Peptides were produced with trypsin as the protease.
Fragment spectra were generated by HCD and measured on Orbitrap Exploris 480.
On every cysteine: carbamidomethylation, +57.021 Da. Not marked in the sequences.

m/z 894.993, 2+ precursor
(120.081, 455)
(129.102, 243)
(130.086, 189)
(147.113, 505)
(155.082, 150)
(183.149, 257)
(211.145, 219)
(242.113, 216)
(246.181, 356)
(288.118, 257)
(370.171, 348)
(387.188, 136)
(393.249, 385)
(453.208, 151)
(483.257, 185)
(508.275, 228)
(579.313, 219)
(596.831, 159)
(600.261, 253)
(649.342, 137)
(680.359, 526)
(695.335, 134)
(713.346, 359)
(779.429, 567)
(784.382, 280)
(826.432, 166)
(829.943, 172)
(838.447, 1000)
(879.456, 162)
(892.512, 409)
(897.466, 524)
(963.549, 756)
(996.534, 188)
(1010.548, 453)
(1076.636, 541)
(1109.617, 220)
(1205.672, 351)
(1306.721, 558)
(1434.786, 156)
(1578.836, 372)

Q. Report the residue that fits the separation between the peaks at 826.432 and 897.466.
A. They sit 71.034 apart, and that matches alanine (A) (residue mass 71.037).

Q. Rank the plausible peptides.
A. LPGSQTELAIVTADFVK
Probability: 99%

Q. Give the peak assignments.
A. 120.081 imm. F, 129.102 y1-H2O, 130.086 y1-NH3, 147.113 y1, 155.082 int PG, 183.149 a2, 211.145 b2, 242.113 int PGS, 246.181 y2, 288.118 int TAD, 370.171 int PGSQ, 387.188 int VTAD, 393.249 y3, 483.257 b5, 508.275 y4, 579.313 y5, 600.261 int PGSQTE, 680.359 y6, 695.335 b7-H2O, 713.346 b7, 779.429 y7, 826.432 b8, 838.447 y16++, 879.456 b9-H2O, 892.512 y8, 897.466 b9, 963.549 y9, 1010.548 b10, 1076.636 y10, 1109.617 b11, 1205.672 y11, 1306.721 y12, 1434.786 y13, 1578.836 y15

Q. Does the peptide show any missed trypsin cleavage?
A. Missed sites: 0.

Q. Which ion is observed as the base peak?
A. Assignment for m/z 838.447: y16++, i.e. the last 16 residues (PGSQTELAIVTADFVK), charge 2+.